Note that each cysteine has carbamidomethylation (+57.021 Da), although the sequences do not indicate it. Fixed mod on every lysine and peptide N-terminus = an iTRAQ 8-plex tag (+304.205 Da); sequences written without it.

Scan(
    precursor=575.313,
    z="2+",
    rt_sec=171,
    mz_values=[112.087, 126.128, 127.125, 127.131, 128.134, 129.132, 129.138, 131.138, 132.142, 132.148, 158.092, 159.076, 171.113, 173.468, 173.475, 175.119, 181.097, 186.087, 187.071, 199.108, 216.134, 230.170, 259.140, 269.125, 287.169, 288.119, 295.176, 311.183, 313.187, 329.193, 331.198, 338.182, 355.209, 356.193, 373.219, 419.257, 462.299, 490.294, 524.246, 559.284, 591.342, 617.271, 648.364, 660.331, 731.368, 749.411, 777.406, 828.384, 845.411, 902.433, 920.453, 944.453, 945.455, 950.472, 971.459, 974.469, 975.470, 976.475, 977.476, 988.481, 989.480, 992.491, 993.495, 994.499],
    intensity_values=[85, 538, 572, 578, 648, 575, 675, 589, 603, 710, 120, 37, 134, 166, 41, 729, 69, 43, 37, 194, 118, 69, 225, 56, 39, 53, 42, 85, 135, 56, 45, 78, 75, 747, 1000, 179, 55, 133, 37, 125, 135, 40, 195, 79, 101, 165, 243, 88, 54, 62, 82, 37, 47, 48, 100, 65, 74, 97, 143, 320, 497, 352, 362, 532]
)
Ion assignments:
112.087	immonium R-NH3
158.092	y1-NH3
175.119	y1
259.140	y2-NH3
288.119	internal TGE
355.209	y3-H2O
356.193	y3-NH3
373.219	y3
419.257	b1
462.299	a2
490.294	b2
559.284	y5
591.342	b3
648.364	b4
660.331	y6
731.368	y7
749.411	a5
777.406	b5
Possible identities:
  NATGEPTR (confident, 99%)
Theoretical neutral mass: 1148.6093 Da
Source protein: Multisite-specific tRNA:(cytosine-C(5))-methyltransferase (NCL1, P38205)
Order not fixed by the main ion series: P6-T7

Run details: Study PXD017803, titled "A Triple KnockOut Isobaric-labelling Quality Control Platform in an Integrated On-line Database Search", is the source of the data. The analysed material came from Saccharomyces cerevisiae. The study presents a quality control platform for isobaric-tag (TMTpro) quantification built on a Triple Knock-Out yeast digest standard, in which knockout channels reveal ratio compression from ion interference. Labelled standard digests are acquired with different acquisition methods to compare interference and instrument performance. Proteins were subjected to digestion with trypsin. Fragmentation technique: HCD.